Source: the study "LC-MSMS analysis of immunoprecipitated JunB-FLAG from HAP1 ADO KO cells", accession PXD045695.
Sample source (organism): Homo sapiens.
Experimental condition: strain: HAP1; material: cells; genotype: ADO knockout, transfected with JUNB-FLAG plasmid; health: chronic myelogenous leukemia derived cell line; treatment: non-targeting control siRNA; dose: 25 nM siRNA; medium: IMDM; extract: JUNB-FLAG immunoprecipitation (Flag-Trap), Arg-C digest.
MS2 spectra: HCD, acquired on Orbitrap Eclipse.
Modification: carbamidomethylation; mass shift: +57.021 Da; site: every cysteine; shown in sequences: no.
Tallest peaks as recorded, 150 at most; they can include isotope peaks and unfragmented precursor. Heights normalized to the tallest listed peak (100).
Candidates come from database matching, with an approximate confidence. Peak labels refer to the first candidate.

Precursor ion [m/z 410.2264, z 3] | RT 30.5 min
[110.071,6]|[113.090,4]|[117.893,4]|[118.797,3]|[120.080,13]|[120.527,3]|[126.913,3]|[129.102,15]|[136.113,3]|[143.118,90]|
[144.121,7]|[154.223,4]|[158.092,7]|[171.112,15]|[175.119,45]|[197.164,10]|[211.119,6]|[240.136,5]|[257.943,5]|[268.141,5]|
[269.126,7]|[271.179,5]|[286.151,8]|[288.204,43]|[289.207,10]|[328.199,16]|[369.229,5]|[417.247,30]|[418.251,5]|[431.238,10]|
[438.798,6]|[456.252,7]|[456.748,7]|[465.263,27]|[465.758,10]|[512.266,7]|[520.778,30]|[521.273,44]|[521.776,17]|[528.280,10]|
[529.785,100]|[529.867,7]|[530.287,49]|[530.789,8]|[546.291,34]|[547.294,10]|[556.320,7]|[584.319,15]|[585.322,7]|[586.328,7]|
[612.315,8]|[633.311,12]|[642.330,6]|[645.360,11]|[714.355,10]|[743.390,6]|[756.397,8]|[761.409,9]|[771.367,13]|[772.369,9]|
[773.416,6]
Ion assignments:
mz,ion
175.119,y1
288.204,y2
417.247,y3
546.291,y4
645.360,y5
773.416,y6
465.263,y7++
529.785,y8++
586.328,y9++
171.112,b2
456.252,b4
584.319,b5
158.092,y1-NH3
271.179,y2-NH3
528.280,y4-H2O
756.397,y6-NH3
456.748,y7-NH3++
520.778,y8-H2O++
521.273,y8-NH3++
143.118,a2
556.320,a5
268.141,internal-ER-H2O
286.151,internal-ER
144.121,a2 isotope
289.207,y2 isotope
418.251,y3 isotope
521.776,y8-NH3++ isotope
530.287,y8++ isotope
530.789,y8++ 2nd isotope
547.294,y4 isotope
585.322,b5 isotope
Candidates:
1. GLERQVEELR [99%]
Modifications: none
Formula: C51H89N17O18
Matched intensity: 75%
Bond coverage: 9 of 9
From protein: Voltage-gated monoatomic cation channel TMEM109 (TMEM109, Q9BVC6)
Location: 218-227
Neutral mass: 1227.657 Da